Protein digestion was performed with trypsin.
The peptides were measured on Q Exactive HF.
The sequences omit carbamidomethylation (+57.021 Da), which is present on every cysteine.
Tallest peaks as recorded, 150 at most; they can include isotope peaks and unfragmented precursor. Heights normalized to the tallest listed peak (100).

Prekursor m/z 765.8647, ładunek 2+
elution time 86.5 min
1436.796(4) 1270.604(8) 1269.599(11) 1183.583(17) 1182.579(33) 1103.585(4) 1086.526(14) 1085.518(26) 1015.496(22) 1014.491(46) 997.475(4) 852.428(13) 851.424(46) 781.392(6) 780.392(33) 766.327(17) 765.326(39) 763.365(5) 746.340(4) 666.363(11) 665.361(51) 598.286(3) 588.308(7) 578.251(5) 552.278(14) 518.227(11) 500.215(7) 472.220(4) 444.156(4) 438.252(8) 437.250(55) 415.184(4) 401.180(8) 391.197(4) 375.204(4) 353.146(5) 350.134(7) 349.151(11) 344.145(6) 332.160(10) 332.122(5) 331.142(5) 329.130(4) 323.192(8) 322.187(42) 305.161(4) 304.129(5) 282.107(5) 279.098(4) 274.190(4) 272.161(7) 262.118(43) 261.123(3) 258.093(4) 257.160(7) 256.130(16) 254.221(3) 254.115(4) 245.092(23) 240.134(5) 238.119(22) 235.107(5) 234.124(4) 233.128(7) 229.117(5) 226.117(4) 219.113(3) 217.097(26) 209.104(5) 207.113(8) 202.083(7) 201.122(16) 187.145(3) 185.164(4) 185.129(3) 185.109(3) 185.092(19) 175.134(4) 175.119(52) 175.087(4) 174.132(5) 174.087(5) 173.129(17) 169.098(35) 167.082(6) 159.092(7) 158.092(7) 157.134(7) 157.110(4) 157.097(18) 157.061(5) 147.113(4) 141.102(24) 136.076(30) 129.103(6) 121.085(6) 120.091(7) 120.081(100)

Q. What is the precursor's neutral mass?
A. By the relation M = (m/z − 1.00728) × 2, M is 1529.715 Da.

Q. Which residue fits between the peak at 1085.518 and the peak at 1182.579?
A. Gap 97.061: proline (P), residue mass 97.053.

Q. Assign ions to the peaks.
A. 120.081 -> Imm-F, 121.085 -> Imm-F 13C, 136.076 -> Imm-Y, 141.102 -> int. PA-CO, 157.097 -> int. SP-CO, 157.110 -> y1-H2O, 158.092 -> y1-NH3, 167.082 -> int. SP-H2O, 169.098 -> int. PA, 174.087 -> int. NS-CO, 175.119 -> y1, 185.092 -> int. SP, 201.122 -> int. DI-CO, 202.083 -> int. NS, 207.113 -> int. AY-CO, 229.117 -> int. DI, 234.124 -> a2, 235.107 -> int. AY, 238.119 -> int. SPA-H2O, 245.092 -> b2-NH3, 256.130 -> int. SPA, 257.160 -> y2-NH3, 262.118 -> b2, 274.190 -> y2, 279.098 -> int. DY, 331.142 -> b3-H2O, 332.122 -> b3-NH3, 332.160 -> int. PAY, 344.145 -> int. DID, 349.151 -> b3, 350.134 -> int. YAD, 415.184 -> int. ADID, 437.250 -> y3, 438.252 -> y3 13C, 500.215 -> b5-NH3, 518.227 -> int. PAYAD, 552.278 -> y4, 665.361 -> y5, 666.363 -> y5 13C, 763.365 -> y6-NH3, 780.392 -> y6, 781.392 -> y6 13C, 851.424 -> y7, 852.428 -> y7 13C, 1014.491 -> y8, 1015.496 -> y8 13C, 1085.518 -> y9, 1086.526 -> y9 13C, 1182.579 -> y10, 1183.583 -> y10 13C, 1269.599 -> y11, 1270.604 -> y11 13C

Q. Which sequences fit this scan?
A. FNSPAYADIDYVR
Match confidence: 0.99
Alternatives: none close

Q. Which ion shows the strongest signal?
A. m/z 120.081 = Imm-F; the immonium ion of phenylalanine.

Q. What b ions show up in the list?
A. b2 and b3.